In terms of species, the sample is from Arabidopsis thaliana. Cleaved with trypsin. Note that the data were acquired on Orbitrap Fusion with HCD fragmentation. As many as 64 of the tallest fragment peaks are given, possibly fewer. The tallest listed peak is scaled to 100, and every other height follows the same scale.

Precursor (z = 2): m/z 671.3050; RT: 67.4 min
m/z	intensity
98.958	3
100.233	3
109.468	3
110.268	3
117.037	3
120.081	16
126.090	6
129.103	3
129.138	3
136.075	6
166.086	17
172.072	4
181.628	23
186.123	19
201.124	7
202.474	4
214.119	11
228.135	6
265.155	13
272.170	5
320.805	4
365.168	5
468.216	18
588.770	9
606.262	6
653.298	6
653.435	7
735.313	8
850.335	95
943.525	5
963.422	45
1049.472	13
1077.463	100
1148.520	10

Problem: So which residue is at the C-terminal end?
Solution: F, phenylalanine.

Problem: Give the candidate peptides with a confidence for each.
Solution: GNYRDEDINVF
Estimated probability: 99%

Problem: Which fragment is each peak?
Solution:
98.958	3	none
100.233	3	none
109.468	3	none
110.268	3	none
117.037	3	none
120.081	16	immonium F
126.090	6	none
129.103	3	none
129.138	3	none
136.075	6	immonium Y
166.086	17	y1
172.072	4	b2
181.628	23	none
186.123	19	NV-CO internal
201.124	7	none
202.474	4	none
214.119	11	NV internal
228.135	6	IN internal
265.155	13	y2
272.170	5	none
320.805	4	none
365.168	5	none
468.216	18	none
588.770	9	b10 2+
606.262	6	b5
653.298	6	none
653.435	7	none
735.313	8	b6
850.335	95	b7
943.525	5	none
963.422	45	b8
1049.472	13	a9
1077.463	100	b9
1148.520	10	none